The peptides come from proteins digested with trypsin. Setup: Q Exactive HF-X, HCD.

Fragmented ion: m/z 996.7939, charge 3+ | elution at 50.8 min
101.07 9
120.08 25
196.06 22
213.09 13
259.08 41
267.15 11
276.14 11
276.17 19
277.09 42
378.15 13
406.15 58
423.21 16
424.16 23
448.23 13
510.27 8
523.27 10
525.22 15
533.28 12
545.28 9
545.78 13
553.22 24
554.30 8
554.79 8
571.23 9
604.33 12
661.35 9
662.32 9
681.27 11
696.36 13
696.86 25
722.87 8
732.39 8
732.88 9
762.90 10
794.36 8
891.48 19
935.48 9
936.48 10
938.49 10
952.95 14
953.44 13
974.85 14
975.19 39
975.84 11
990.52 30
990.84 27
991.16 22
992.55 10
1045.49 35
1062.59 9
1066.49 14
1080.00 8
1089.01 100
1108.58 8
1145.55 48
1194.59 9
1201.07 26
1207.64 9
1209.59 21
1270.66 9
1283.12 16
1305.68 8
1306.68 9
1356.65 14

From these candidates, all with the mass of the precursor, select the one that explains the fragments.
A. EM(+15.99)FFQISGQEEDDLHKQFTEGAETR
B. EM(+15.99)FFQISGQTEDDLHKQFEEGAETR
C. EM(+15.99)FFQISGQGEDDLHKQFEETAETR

It's B: EM(+15.99)FFQISGQTEDDLHKQFEEGAETR. The b and y ion matches total 13 for A, 16 for B and 11 for C.

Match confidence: very high, 99%
Peak identities: 276.17 [y2] | 533.28 [y5] | 662.32 [y6] | 1066.49 [y9] | 1194.59 [y10] | 722.87 [y12++] | 952.95 [y16++] | 1045.49 [y18++] | 1089.01 [y19++] | 1145.55 [y20++] | 1209.59 [y21++] | 1283.12 [y22++] | 1356.65 [y23++] | 277.09 [b2] | 424.16 [b3] | 571.23 [b4] | 1080.00 [y19-H2O++] | 1201.07 [y21-NH3++] | 213.09 [b2-CH4SO] | 259.08 [b2-H2O] | 406.15 [b3-H2O] | 553.22 [b4-H2O] | 681.27 [b5-H2O] | 794.36 [b6-H2O] | 953.44 [b16-NH3++] | 276.14 [internal-FQ] | 423.21 [internal-FFQ] | 101.07 [immonium Q] | 120.08 [immonium F]
Looks chimeric with: ATGGVHNAQVTAVNAAAFDQAVSSLRPM(+15.99)GK, 3+, precursor 995.52. Ions: 448.23 [y4] | 523.27 [b6] | 604.33 [y5] | 935.48 [b10]